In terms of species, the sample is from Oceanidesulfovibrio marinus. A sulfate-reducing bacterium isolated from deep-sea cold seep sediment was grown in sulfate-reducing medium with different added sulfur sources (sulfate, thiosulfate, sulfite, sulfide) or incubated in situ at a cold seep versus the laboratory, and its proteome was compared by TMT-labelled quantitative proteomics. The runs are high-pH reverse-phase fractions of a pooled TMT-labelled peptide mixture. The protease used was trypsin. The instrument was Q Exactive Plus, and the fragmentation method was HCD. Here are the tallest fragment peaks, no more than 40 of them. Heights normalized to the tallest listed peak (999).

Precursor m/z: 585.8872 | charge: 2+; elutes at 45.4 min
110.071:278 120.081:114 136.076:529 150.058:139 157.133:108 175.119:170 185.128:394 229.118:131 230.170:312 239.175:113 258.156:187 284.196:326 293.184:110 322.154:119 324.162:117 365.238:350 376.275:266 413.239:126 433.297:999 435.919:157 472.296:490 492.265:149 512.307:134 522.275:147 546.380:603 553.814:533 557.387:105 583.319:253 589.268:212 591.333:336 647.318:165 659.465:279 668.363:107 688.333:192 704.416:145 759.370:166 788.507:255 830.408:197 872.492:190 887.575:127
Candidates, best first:
1. LAVVEILGK[TMT6plex] (almost certain, 99%)
Elemental formula: C52[13C]4H100N11[15N]O14; Calculated mass: 1169.7587 Da; Mass error: +1.0 ppm; Explained intensity: 40%; Cleavages seen: 7 of 8; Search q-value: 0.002; Neutral mass: 1169.760 Da
Peaks accounted for: 157.133 = a2, 185.128 = b2, 230.170 = cleaved tag, 284.196 = b3, 376.275 = y1, 413.239 = int EILG, 433.297 = y2, 512.307 = b5, 546.380 = y3, 659.465 = y4, 788.507 = y5, 887.575 = y6